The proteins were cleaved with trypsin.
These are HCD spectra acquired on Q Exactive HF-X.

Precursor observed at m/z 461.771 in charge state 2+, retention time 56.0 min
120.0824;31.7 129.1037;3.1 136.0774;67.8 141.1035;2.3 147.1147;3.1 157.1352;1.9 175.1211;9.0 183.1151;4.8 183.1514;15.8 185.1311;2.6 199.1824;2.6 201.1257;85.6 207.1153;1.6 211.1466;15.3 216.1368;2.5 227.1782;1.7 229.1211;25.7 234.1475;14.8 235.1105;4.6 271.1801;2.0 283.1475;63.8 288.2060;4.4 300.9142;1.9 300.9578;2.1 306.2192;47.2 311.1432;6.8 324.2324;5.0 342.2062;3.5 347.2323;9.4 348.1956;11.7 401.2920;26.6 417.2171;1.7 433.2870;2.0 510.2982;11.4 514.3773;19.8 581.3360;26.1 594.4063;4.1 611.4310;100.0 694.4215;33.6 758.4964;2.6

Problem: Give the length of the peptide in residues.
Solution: It has 8 residues.

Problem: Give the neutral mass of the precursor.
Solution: M = (m/z − 1.00728) × 2 = 921.527 Da.

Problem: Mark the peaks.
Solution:
  147.11 y1 +K
  234.15 y2 +S
  347.23 y3 +L
  510.30 y4 +Y
  581.34 y5 +A
  694.42 y6 +L
  229.12 b2 +DL
  342.21 b3 +L
  129.10 y1-H2O
  216.14 y2-H2O
  201.13 a2
  157.14 internal LA-CO
  185.13 internal LA
  199.18 internal LL-CO
  207.12 internal AY-CO
  227.18 internal LL
  235.11 internal AY
  348.20 internal LAY
  136.08 Imm-Y

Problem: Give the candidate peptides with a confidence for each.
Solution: DLLAYLSK
Chance of being right: 99%
Other candidates: none close

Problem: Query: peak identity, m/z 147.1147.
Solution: The ion observed at m/z 147.1147 is y1. It represents the last residue (K), charge 1+.

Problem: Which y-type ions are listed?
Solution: y1, y2, y3, y4, y5 and y6.

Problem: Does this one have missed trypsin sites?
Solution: No.